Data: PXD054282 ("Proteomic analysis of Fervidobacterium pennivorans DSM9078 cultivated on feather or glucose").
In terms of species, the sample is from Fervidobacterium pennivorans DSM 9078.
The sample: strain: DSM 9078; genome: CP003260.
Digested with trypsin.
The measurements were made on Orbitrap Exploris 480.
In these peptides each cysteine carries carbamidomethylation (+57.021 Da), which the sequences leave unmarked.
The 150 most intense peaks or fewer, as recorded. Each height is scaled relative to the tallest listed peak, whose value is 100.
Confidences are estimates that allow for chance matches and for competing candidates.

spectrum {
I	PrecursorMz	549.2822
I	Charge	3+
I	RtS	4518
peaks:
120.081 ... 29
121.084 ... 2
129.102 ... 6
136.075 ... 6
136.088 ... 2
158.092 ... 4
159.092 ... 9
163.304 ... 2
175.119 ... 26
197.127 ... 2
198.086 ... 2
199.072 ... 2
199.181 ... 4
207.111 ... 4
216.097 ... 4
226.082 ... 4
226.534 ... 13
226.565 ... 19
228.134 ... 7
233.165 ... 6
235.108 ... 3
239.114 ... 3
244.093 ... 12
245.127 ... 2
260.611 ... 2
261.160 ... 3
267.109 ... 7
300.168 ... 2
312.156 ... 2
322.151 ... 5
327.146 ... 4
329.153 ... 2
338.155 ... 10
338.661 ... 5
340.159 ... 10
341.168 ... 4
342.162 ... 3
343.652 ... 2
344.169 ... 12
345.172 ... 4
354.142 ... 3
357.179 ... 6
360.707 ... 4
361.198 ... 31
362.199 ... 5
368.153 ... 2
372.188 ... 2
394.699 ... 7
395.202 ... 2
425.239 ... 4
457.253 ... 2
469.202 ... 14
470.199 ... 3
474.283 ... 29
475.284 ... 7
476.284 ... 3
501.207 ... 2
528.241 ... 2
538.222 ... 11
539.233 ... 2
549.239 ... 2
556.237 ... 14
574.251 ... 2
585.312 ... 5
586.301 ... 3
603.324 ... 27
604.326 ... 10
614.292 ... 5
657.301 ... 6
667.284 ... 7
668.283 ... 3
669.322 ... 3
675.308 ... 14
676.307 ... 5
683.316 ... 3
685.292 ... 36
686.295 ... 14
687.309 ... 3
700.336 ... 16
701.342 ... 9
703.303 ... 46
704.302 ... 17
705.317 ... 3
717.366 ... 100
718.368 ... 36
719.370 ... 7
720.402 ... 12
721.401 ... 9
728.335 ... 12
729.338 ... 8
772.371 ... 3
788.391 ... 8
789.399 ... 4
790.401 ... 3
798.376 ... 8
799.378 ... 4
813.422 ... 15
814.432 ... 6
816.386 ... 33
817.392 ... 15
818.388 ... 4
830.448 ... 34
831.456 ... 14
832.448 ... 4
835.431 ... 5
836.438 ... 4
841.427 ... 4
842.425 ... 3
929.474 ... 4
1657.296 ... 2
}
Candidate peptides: {"TTHESFIINEIWR": 0.99}
PTMs: none
Chemical formula: C75H112N20O22
Theoretical neutral mass: 1644.8260 Da
Error: -0.7 ppm
Share of listed intensity explained: 76%
Cleavages seen: 10 of 12
Observed mass: 1644.825 Da
Peptide ends: one end was not made by the enzyme
Residues whose order the peaks leave open: T1-H3
Identified fragments: imm(F) = 120.081, imm(F) 13C = 121.084, y1-NH3 = 158.092, imm(W) = 159.092, y1 = 175.119, NE-CO internal = 216.097, NE-H2O internal = 226.082, IN internal = 228.134, FI-CO internal = 233.165, b4(2+) = 235.108, TH internal = 239.114, NE internal = 244.093, FI internal = 261.160, HE internal = 267.109, IW internal = 300.168, b3-H2O = 322.151, b3 = 340.159, y2-NH3 = 344.169, y2-NH3 13C = 345.172, HES internal = 354.142, INE internal = 357.179, y2 = 361.198, y2 13C = 362.199, THE internal = 368.153, y3-NH3 = 457.253, b4 = 469.202, y3 = 474.283, y3 13C = 475.284, y3 13C2 = 476.284, HESF internal = 501.207, a5 = 528.241, b5-H2O = 538.222, b5 = 556.237, y4-H2O = 585.312, y4-NH3 = 586.301, y4 = 603.324, y4 13C = 604.326, a6 = 675.308, a6 13C = 676.307, b6-H2O = 685.292, b6-H2O 13C = 686.295, y5-NH3 = 700.336, y5-NH3 13C = 701.342, b6 = 703.303, b6 13C = 704.302, y5 = 717.366, y5 13C = 718.368, y5 13C2 = 719.370, a7 = 788.391, a7 13C = 789.399, a7 13C2 = 790.401, b7-H2O = 798.376, b7-H2O 13C = 799.378, y6-NH3 = 813.422, b7 = 816.386, b7 13C = 817.392, y6 = 830.448, y6 13C = 831.456, b8 = 929.474